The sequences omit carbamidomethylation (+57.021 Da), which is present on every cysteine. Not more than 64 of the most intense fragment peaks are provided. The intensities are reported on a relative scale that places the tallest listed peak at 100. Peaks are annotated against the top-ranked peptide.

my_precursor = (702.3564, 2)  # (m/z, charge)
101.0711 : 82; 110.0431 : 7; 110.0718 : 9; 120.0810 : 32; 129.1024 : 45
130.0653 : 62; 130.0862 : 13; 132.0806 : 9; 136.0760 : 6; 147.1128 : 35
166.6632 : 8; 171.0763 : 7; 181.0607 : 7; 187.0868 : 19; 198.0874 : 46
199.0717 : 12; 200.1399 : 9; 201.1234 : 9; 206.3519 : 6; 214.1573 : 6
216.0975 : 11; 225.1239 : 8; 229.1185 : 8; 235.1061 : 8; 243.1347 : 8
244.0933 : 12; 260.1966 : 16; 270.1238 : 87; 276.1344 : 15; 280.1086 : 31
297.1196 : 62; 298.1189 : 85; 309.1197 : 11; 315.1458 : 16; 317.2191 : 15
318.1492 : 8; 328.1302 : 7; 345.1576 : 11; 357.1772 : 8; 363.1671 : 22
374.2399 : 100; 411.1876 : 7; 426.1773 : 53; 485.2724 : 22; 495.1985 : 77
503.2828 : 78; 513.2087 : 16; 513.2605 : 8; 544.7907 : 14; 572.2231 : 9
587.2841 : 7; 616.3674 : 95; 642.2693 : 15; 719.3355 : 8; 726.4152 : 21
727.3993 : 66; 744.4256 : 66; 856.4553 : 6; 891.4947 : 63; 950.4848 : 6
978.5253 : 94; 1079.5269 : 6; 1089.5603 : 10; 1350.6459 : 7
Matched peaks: y(1) 147.1128; y(2) 260.1966; y(3) 317.2191; y(4) 374.2399; y(5) 503.2828; y(6) 616.3674; y(7) 744.4256; y(8) 891.4947; y(9) 978.5253; b(2) 298.1189; b(3) 426.1773; b(4) 513.2087; y(1)-18 129.1024; y(1)-17 130.0862; y(5)-18 485.2724; y(7)-18 726.4152; y(7)-17 727.3993; y(10)-17 1089.5603; y(10)-18^2 544.7907; b(2)-18 280.1086; b(4)-18 495.1985; b(5)-18 642.2693; a(2) 270.1238; int(QS-18) 198.0874; int(QS) 216.0975; int(LE-18) 225.1239; int(SF) 235.1061; int(LE) 243.1347; int(EGG) 244.0933; int(FQ) 276.1344; int(WQ) 315.1458; int(QSF-18) 345.1576; int(LEGG) 357.1772; int(QSF) 363.1671; Q immonium 101.0711; F immonium 120.0810
Assignment: (-17.03)-QWQSFQLEGGLK
Conf.: confident
Also possible: -
Modified residues: cyclisation to pyroglutamate on the N-terminus | Formula: C65H94N16O19 | Precursor mass error: +7.2 ppm | Share of listed intensity explained: 81% | Cleavages seen: 10 of 11 | Organism: Homo sapiens

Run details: The sample was sourced from Homo sapiens. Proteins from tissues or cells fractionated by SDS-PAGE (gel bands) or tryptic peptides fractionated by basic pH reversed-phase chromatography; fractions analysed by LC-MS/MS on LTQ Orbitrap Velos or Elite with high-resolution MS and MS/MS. Sample conditions: clinical group: histologically normal; time: adult; material: lung; extract: basic reversed-phase peptide fractionation; method: basic reversed-phase fractionation, LTQ Orbitrap Velos; fraction: 16. Acquired with HCD fragmentation.